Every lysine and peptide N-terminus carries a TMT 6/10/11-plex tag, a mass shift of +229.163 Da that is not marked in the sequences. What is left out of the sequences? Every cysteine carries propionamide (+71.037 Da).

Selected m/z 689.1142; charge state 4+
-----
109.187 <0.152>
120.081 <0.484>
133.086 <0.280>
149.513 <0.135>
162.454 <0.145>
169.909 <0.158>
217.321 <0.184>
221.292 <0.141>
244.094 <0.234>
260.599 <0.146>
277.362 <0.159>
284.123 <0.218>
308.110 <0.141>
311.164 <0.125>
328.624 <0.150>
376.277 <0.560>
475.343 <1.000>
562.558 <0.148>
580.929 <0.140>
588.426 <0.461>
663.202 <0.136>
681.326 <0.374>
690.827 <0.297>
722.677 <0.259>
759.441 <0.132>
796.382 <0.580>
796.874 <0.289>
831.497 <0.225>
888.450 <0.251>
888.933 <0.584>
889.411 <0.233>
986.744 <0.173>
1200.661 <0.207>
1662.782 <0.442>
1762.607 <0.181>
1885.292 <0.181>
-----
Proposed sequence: AAHVFFTDSCPDALFNELVK (prob. 0.90)
Chemical formula: C121[13C]8H195N27[15N]2O35S
Error: -0.8 ppm
Share of listed intensity explained: 47%
Backbone bonds with an ion: 6 of 19
Precursor neutral mass: 2752.428 Da
Order not shown by the fragments: A1-D12, F15-E17
Fragment annotation: 475.343 (y2); 796.382 (b12 2+); 376.277 (y1); 120.081 (F immonium); 588.426 (y3); 1662.782 (b13); 681.326 (b10-H2O 2+); 888.450 (b14 2+); 244.094 (internal NE); 284.123 (internal PDA)

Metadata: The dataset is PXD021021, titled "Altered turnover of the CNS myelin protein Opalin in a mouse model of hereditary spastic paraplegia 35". Species of origin: Mus musculus. Experimental condition: material: brain myelin; mixed conditions: wild type and FA2H knockout at 6, 13 and 17 months. Protease: trypsin. Mass spectrometer: LTQ Orbitrap Velos. Charge deconvolution was applied to those fragments whose charge was readable.